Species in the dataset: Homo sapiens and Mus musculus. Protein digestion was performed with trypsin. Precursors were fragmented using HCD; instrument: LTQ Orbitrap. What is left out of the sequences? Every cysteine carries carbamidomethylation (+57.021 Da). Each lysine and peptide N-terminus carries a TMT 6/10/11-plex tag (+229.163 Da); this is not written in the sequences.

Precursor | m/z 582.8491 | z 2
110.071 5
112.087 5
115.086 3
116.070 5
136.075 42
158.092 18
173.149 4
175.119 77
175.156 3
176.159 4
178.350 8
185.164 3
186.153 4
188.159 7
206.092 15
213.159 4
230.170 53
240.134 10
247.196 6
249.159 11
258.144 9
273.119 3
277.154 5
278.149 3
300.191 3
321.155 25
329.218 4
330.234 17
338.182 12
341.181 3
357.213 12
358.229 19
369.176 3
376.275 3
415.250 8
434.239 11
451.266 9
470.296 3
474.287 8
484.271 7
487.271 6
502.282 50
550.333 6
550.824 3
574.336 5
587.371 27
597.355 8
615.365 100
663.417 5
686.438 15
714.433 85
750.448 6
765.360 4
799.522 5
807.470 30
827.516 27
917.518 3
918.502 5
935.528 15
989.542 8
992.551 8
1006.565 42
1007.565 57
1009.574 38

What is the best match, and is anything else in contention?
QGSLVLYR
Match confidence: near certain, 99%

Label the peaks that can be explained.
- b4, 615.365
- b5, 714.433
- y1, 175.119
- whole tag, 230.170
- b3, 502.282
- imm. Y, 136.075
- y7, 807.470
- a4, 587.371
- b6, 827.516
- y2-NH3, 321.155
- b1, 358.229
- y1-NH3, 158.092
- a1, 330.234
- a5, 686.438
- int GSLV, 357.213
- y2, 338.182
- int LY-CO, 249.159
- y3-NH3, 434.239
- int GSL-H2O, 240.134
- int GSL, 258.144
- y3, 451.266
- b4-H2O, 597.355
- b2, 415.250
- a3, 474.287
- b3-H2O, 484.271
- y6, 750.448
- y4, 550.333
- p-NH3^2, 574.336
- a6, 799.522
- y5, 663.417
- imm. R-NH3, 112.087
- int LY, 277.154
- int LV, 213.159
- int SLV, 300.191
- int LV-CO, 185.164

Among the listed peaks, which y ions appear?
y1, y2, y3, y4, y5, y6 and y7.

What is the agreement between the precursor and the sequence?
The calculated m/z equals 582.8506; accordingly, the error equals -2.5 ppm.

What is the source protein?
Ribonucleases P/MRP protein subunit POP1 (POP1, Q99575, Homo sapiens), residues 289 to 296.